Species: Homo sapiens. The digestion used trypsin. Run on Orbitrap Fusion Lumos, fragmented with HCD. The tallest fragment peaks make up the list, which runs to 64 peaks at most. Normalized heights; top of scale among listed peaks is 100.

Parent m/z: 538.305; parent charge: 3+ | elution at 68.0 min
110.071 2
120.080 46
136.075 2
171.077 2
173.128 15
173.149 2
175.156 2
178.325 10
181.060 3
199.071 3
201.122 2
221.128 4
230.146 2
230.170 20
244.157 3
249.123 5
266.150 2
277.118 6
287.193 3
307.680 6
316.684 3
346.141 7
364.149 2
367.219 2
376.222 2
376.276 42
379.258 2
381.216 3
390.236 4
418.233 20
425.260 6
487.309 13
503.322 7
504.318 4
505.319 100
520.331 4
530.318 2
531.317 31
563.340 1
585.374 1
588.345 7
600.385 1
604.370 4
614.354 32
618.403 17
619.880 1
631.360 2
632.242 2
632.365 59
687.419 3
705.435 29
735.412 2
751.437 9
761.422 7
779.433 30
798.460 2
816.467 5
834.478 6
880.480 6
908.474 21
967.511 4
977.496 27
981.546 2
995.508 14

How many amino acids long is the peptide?
10 residues.

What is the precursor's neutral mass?
The value is 1611.893 Da, the product of (m/z − 1.00728) and 3.

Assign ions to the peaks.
[(376.28, "y1"), (505.32, "y2"), (618.40, "y3"), (705.44, "y4"), (834.48, "y5"), (981.55, "y6"), (287.19, "b1"), (418.23, "b2"), (531.32, "b3"), (632.37, "b4"), (779.43, "b5"), (908.47, "b6"), (995.51, "b7"), (487.31, "y2-18"), (244.16, "y2-18^2"), (687.42, "y4-18"), (816.47, "y5-18"), (614.35, "b4-18"), (761.42, "b5-18"), (977.50, "b7-18"), (390.24, "a2"), (503.32, "a3"), (604.37, "a4"), (751.44, "a5"), (880.48, "a6"), (967.51, "a7"), (173.13, "SI-28 internal"), (201.12, "SI internal"), (221.13, "TF-28 internal"), (249.12, "TF internal"), (277.12, "FE internal"), (346.14, "FES-18 internal"), (364.15, "FES internal"), (120.08, "imm. F"), (230.17, "tag ion")]

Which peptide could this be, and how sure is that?
(tmt)-GMITFESIEK(tmt) 99%

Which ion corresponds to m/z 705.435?
m/z: 705.435 | Ion: y4 | Description: the last 4 residues (SIEK), charge 1+

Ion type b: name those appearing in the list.
b1, b2, b3, b4, b5, b6 and b7.

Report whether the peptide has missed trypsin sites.
None present.